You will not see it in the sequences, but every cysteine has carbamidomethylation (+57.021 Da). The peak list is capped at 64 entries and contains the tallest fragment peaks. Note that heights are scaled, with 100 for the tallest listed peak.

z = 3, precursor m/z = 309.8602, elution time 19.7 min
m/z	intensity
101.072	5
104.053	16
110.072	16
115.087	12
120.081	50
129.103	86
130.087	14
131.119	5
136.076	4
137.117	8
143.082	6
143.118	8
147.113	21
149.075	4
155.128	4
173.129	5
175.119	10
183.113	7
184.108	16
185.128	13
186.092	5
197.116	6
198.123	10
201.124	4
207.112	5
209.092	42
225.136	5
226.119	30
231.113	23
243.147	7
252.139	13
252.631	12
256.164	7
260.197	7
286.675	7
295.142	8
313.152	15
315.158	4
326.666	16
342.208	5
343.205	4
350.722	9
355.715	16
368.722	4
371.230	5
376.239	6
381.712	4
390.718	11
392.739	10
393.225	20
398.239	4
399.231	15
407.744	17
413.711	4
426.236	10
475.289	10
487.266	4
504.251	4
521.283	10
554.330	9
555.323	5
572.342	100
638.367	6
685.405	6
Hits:
  LNKPSQLK (very strong)
Theoretical neutral mass: 926.5549 Da | Matched intensity: 41%
Peak labels:
- 101.072: Q immonium
- 129.103: y1-H2O
- 130.087: y1-NH3
- 147.113: y1
- 260.197: y2
- 286.675: y5^2+
- 295.142: internal PSQ-H2O
- 313.152: internal PSQ
- 342.208: y6-NH3^2+
- 350.722: y6^2+
- 371.230: y3-NH3
- 399.231: y7-NH3^2+
- 407.744: y7^2+
- 426.236: internal PSQL
- 475.289: y4
- 554.330: y5-H2O
- 572.342: y5

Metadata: The sample material stems from Homo sapiens. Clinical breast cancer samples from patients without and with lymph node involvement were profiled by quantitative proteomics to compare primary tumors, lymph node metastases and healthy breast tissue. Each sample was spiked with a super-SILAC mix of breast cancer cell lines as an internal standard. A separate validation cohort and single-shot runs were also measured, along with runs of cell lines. Proteins were subjected to digestion with trypsin. Fragmentation used: HCD.